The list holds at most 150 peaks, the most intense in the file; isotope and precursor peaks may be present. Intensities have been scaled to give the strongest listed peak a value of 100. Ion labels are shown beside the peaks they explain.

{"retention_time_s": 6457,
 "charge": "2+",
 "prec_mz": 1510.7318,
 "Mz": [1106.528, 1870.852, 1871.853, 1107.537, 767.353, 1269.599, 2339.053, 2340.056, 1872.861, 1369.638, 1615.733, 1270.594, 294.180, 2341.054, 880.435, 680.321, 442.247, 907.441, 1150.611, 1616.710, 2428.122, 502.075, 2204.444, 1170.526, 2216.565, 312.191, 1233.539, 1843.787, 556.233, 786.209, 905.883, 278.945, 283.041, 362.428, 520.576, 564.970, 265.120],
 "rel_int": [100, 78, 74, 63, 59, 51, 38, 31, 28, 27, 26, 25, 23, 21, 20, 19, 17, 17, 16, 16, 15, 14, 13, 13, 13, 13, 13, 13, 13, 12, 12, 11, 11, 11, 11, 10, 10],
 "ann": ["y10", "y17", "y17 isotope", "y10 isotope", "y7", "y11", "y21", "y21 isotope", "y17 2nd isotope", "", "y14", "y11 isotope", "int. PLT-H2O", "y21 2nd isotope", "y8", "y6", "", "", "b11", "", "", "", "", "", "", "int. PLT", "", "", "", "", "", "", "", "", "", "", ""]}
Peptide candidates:
1. AVLPLTSPDQQPSASC(cam)VYPEISSTSTER, 90%
Modifications: carbamidomethylation on C16; Calculated mass: 3019.4444 Da; Bond coverage: 8 of 27; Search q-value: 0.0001; Source protein: Vitamin K-dependent gamma-carboxylase (GGCX, A1KXW0); Location: 333-360; Species: Sparus aurata; Measured neutral mass: 3019.449 Da

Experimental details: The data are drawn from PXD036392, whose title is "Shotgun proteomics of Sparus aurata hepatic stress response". This sample is of Sparus aurata origin. Conditions of this sample: material: liver; trial: net handling; time: 45 days. Protease used: trypsin. Analysis was carried out on Q Exactive.